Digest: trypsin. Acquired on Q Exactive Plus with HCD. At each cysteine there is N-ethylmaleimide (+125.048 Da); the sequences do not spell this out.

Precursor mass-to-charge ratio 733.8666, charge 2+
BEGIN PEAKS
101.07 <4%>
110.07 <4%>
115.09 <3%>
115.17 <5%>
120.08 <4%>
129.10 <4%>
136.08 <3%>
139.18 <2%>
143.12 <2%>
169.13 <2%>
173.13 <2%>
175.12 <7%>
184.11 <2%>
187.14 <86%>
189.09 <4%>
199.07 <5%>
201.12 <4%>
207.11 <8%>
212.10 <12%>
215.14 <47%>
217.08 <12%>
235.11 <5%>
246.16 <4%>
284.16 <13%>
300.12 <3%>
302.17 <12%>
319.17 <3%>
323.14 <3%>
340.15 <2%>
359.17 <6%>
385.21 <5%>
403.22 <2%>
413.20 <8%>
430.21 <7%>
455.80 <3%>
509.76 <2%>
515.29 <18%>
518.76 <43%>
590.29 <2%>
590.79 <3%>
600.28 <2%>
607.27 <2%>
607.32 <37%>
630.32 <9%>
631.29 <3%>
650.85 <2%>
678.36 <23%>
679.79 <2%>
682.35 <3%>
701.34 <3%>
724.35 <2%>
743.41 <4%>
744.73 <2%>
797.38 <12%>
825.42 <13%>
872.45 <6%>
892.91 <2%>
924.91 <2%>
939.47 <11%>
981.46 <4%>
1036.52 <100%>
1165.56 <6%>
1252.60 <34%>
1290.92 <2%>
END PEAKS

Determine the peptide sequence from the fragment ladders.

The precursor at m/z 733.8666 with charge 2+ has a neutral mass of 1465.719 Da.

y ladder, read from the C-terminal end, beginning with water plus a proton (19.018):
y1 175.12: +156.10 = R
y2 246.16: +71.04 = A
y(n) 607.32: +361.16 = a gap (residues unknown)
y(n) 678.36: +71.04 = A
y(n) 825.42: +147.06 = F
y(n) 939.47: +114.05 = N
y(n) 1036.52: +97.05 = P
y(n) 1165.56: +129.04 = E
y(n) 1252.60: +87.04 = S
From the final y ion to the full peptide (MH+): 214.13 = a gap that may be L/I + T (this step gives no order)

For the b series, read from the N-terminus and start from a proton (1.007):
b2 215.14: +214.13 = a gap that may be L/I + T (this step gives no order)
b3 302.17: +87.03 = S

So far the sequence reads [gap 214.13]SEPNFA[gap 361.16]AR, with masses in place of the unread parts.

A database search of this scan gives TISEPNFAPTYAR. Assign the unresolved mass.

- TI: calculated 214.132, observed 214.13
- PTY: calculated 361.164, observed 361.16
The whole peptide comes to 1465.720 Da, against 1465.719 measured.

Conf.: 99%
Annotation:
| m/z | ion |
|---|---|
| 1036.52 | y9 |
| 187.14 | a2 |
| 215.14 | b2 |
| 518.76 | y9²⁺ |
| 607.32 | y5 |
| 1252.60 | y11 |
| 678.36 | y6 |
| 825.42 | y7 |
| 284.16 | b3-H2O |
| 302.17 | b3 |
| 212.10 | internal PN |
| 217.08 | internal SE |
| 939.47 | y8 |
| 413.20 | b4-H2O |
| 207.11 | internal YA-CO |
| 430.21 | internal PNFA |
| 175.12 | y1 |
| 1165.56 | y10 |
| 359.17 | internal PNF |
| 235.11 | internal YA |
| 199.07 | internal SE-H2O |
| 246.16 | y2 |
| 201.12 | internal IS |
| 189.09 | internal SE-CO |
| 120.08 | imm F |
| 136.08 | imm Y |
| 590.29 | y5-NH3 |
| 184.11 | internal PN-CO |
| 173.13 | internal IS-CO |
| 509.76 | y9-H2O²⁺ |